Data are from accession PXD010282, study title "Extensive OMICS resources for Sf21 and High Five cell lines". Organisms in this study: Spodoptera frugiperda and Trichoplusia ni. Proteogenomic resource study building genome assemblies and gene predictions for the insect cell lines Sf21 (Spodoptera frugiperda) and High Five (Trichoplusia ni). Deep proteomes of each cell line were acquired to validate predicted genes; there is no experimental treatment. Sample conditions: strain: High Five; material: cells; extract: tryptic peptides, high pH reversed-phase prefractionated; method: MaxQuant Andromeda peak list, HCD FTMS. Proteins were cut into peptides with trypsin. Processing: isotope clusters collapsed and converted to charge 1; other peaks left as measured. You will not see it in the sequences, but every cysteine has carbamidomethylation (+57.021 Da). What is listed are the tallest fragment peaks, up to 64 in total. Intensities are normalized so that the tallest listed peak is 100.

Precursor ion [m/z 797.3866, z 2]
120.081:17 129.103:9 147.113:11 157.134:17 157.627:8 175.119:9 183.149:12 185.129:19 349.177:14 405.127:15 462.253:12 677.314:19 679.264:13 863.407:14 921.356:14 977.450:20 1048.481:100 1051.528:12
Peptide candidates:
- AIFDVANWNDVSSR | 99%
Modified residues: none; Chemical formula: C70H104N20O23; Theoretical neutral mass: 1592.7583 Da; Error: +0.2 ppm; Intensity explained: 68%; Cleavages seen: 7 of 13; Measured neutral mass: 1592.759 Da
Ion assignments: 175.12 = y1 | 349.18 = y3 | 677.31 = y6 | 863.41 = y7 | 977.45 = y8 | 1048.48 = y9 | 185.13 = b2 | 157.13 = a2 | 120.08 = imm. F